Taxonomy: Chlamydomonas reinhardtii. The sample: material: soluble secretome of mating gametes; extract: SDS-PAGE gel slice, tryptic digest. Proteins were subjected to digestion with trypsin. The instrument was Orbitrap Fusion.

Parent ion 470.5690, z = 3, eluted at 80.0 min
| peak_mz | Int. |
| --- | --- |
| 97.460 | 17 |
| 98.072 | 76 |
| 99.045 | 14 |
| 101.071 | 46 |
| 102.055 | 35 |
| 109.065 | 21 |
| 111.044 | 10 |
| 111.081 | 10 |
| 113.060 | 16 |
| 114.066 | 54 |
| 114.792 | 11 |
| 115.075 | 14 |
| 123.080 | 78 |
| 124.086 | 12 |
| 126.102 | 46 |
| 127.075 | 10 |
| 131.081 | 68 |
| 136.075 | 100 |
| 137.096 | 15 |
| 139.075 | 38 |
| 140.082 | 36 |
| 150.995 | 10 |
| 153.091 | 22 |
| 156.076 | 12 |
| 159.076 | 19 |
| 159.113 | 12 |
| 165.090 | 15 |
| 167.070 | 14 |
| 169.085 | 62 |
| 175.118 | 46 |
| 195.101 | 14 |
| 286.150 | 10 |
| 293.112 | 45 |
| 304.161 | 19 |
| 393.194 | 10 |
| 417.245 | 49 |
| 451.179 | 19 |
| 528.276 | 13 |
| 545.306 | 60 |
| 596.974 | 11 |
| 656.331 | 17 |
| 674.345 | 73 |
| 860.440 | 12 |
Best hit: SAYEVSVEQLER [very strong, 99%]
Mods: none; Molecular formula: C60H96N16O23; Calculated mass: 1408.6834 Da; Precursor mass error: +1.2 ppm; Matched intensity: 45%; Bond coverage: 8 of 11; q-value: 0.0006; From protein: Uncharacterized protein (CHLRE_06g252743v5, A0A2K3DM36); Location: 67-78; Protein's organism: Chlamydomonas reinhardtii; Neutral mass: 1408.685 Da
Assigned peaks:
  101.071 immonium Q
  102.055 immonium E
  131.081 a2
  136.075 immonium Y
  159.076 b2
  175.118 y1
  286.150 y2-H2O
  304.161 y2
  417.245 y3
  451.179 b4
  528.276 y4-NH3
  545.306 y4
  656.331 y5-H2O
  674.345 y5
  860.440 y7